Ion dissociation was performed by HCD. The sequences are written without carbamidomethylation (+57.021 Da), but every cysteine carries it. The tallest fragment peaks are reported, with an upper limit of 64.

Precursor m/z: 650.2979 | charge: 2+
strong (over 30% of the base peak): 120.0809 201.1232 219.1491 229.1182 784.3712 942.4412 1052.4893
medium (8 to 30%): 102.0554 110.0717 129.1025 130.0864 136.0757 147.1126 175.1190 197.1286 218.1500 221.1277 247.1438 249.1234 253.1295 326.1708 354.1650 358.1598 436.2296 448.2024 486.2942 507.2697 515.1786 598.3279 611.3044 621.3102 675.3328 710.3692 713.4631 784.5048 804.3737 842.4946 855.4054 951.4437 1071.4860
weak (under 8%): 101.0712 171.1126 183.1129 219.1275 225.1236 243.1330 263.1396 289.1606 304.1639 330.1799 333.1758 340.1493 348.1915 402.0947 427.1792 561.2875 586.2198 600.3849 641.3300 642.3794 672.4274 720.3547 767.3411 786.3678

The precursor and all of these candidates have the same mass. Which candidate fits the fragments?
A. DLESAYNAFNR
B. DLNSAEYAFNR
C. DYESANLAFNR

A, peptide DLESAYNAFNR.

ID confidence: 0.90
Annotation: E immonium (102.06), F immonium (120.08), Y immonium (136.08), y1 (175.12), a2 (201.12), internal LE-H2O (225.12), b2 (229.12), internal LE (243.13), y2 (289.16), b3-H2O (340.15), b3 (358.16), b4-H2O (427.18), y3 (436.23), y4 (507.27), y5 (621.31), y6-NH3 (767.34), y6 (784.37), y7 (855.41), y8 (942.44), y9 (1071.49)
Looks chimeric with: FVTFENIDDAK [z=2] - y1 (147.11), y2 (218.15), b2 (247.14), y3 (333.18), b3 (348.19), y4 (448.20), y5 (561.29), y6 (675.33), y7 (804.37), y8 (951.44), y9 (1052.49)